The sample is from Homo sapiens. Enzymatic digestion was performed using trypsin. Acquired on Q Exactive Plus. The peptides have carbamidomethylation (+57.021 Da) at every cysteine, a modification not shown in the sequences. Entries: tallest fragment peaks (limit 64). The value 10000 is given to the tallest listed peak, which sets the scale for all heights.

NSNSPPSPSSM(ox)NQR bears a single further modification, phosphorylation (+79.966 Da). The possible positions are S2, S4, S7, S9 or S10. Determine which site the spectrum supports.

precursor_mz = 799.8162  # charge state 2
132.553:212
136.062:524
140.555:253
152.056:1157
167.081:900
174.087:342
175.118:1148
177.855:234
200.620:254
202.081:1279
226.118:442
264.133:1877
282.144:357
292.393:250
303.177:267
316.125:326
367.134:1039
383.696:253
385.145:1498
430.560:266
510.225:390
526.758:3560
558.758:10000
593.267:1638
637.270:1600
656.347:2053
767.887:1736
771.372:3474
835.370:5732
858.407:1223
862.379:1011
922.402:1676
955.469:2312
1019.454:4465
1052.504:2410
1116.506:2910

The modification is placed on S4, which gives NSNS(ph)PPSPSSM(ox)NQR. Take b2 at 202.081 and b3 at 316.125: this evidence fits S4 and not S2. ion(s): y10 2+ at 558.758, y9 at 1019.454 and y10 at 1116.506 | fits: S4 | does not fit: S7. y10 2+ at 558.758, y7 at 835.370 and y9 at 1019.454 will fit S4 but will not fit S9.

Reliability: confident, 99%
Labelled peaks:
174.087	a2
175.118	y1
202.081	b2
264.133	internal PPS-H2O
282.144	internal PPS
303.177	y2
316.125	b3
385.145	b4-H3PO4
526.758	y10-CH4SO 2+
558.758	y10 2+
593.267	y11-H3PO4 2+
771.372	y7-CH4SO
835.370	y7
858.407	y8-CH4SO
922.402	y8
1019.454	y9
1052.504	y10-CH4SO
1116.506	y10